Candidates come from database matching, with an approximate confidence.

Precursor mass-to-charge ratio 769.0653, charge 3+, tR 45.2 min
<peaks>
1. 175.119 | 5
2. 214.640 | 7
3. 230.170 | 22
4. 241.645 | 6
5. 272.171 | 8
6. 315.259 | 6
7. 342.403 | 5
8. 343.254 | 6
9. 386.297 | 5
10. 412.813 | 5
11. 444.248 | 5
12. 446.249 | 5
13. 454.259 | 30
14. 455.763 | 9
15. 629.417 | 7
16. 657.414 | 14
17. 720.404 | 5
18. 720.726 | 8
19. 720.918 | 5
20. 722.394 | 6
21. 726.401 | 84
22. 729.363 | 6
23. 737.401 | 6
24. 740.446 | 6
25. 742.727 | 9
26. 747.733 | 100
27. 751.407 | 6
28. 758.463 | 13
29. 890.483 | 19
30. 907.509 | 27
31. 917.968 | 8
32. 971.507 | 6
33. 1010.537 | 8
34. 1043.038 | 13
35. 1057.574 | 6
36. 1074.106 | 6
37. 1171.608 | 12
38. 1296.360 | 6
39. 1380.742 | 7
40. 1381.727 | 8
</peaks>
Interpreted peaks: y1 175.119 | y2 272.171 | y3^2 214.640 | y8 971.507 | b1 343.254 | b4 657.414 | b5 758.463 | y8-64 907.509 | b5-18 740.446 | b8-64 1057.574 | a1 315.259 | a4 629.417 | prec-64^3 747.733 | cleaved tag 230.170
Peptide candidates:
* [TMT6plex]-IQSVTM[Oxidation]SENVPAM[Oxidation]VERPR [0.90]
Formula: C93[13C]4H166N27[15N]O32S2
Error: -1.2 ppm
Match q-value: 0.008
Source protein: Pregnancy zone protein-like (PZP, A0ABI7YCX2)
Protein positions: 717-734
Protein's organism: Felis catus
Neutral mass: 2304.174 Da

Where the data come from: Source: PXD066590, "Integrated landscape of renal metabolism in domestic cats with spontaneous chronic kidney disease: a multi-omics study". Derived from Felis catus. The proteins were cleaved with trypsin. These spectra were measured on Orbitrap Fusion Lumos.